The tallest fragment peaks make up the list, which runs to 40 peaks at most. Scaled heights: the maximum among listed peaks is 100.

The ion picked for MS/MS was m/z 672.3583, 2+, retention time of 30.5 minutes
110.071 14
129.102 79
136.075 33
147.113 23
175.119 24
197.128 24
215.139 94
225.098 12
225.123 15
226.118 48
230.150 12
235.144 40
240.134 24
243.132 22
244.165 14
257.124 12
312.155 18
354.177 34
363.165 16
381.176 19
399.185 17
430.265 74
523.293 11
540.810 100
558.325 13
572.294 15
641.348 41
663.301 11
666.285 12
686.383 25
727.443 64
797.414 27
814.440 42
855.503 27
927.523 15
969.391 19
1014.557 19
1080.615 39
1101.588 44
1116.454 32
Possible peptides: {"EISSIQQQPSVK": 0.90}
Elemental formula: C57H98N16O21
Precursor error: -5.4 ppm
Explained intensity: 46%
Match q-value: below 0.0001
Neutral mass: 1342.702 Da
Residues whose order the peaks leave open: E1-I2, P9-V11
Identified fragments: 129.102 -> y1-H2O; 147.113 -> y1; 215.139 -> a2; 225.123 -> b2-H2O; 243.132 -> b2; 312.155 -> b3-H2O; 354.177 -> int. QQP; 399.185 -> b4-H2O; 430.265 -> y4; 558.325 -> y5; 686.383 -> y6; 797.414 -> y7-NH3; 814.440 -> y7; 927.523 -> y8; 1014.557 -> y9; 1101.588 -> y10

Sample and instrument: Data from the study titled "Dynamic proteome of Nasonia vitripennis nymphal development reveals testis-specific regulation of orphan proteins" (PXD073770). Sample from Nasonia vitripennis. Protein digestion was performed with trypsin. Instrument of acquisition: Q Exactive HF.